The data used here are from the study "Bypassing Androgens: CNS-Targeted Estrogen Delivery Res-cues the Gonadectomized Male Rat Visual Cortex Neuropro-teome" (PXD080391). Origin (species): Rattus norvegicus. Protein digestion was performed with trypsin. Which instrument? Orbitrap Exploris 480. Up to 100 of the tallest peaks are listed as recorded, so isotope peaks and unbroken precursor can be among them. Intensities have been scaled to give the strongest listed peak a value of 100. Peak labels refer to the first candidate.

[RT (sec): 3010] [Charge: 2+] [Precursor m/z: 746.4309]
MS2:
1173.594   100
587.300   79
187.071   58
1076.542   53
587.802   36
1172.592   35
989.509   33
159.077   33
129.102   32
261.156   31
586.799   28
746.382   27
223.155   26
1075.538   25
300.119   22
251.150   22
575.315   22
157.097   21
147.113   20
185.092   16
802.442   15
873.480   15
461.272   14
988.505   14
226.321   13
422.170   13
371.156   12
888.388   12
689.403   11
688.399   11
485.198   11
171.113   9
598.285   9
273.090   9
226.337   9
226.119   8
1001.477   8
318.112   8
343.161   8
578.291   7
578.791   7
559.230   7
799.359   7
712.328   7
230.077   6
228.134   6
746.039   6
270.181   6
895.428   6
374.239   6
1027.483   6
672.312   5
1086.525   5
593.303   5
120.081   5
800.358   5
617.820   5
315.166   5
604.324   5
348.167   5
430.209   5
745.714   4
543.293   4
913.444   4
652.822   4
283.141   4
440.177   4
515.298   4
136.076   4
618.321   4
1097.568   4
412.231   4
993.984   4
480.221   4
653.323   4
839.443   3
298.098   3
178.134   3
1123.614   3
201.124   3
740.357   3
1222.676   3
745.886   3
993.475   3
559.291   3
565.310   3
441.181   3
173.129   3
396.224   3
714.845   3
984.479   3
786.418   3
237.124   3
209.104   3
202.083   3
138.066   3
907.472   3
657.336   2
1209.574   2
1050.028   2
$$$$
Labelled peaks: y1-H2O (129.102); y1 (147.113); b2 (171.113); b3 (270.181); y3 (412.231); y9 (1123.614); y10 (1222.676)
What it could be:
- VAVVEQDLIIHQK (90%)
Modified residues: none
Elemental formula: C67H114N18O20
Matched intensity: 6%
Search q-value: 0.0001
Precursor neutral mass: 1490.847 Da
Order taken from the database: V1-A2, E5-I10, H11-Q12
Probably mixed in: DAMPSDANLNSINK [z=2] - b2 (187.071); y2 (261.156); b3 (318.112); y3 (374.239); y4 (461.272); y5 (575.315); y6 (688.399); y7 (802.442); y8 (873.480); y9 (988.505); y10 (1075.538); y11 (1172.592)